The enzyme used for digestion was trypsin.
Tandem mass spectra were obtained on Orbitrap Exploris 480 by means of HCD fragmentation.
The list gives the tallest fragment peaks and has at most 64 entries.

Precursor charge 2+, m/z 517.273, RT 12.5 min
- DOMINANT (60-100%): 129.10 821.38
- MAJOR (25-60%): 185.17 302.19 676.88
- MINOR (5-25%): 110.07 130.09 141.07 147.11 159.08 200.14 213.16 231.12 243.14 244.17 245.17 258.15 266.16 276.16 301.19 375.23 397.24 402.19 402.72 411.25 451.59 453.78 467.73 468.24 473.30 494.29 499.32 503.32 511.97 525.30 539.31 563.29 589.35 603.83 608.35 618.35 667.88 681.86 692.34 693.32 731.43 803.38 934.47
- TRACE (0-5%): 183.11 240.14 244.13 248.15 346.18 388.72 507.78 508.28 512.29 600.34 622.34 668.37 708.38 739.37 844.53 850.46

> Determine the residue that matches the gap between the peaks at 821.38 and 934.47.
Delta = 113.09; match: leucine or isoleucine (L/I) (residue mass 113.08).

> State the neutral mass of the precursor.
1032.531 Da; that is (m/z − 1.00728) times 2.

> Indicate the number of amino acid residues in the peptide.
The peptide is 8 residues long.

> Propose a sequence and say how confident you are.
VLEEMREK - near certain

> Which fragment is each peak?
129.10 (y1-18), 821.38 (y6), 185.17 (a2), 467.73 (y7^2), 692.34 (y5), 934.47 (y7), 213.16 (b2), 130.09 (y1-17), 147.11 (y1), 563.29 (y4), 276.16 (y2), 258.15 (y2-18), 402.19 (y6-18^2), 803.38 (y6-18)
Another precursor seems to contribute: AKHKENLLDKVEK (3+), giving 200.14 (b2), 375.23 (y3), 503.32 (y4), 618.35 (y5), 708.38 (b6), 731.43 (y6)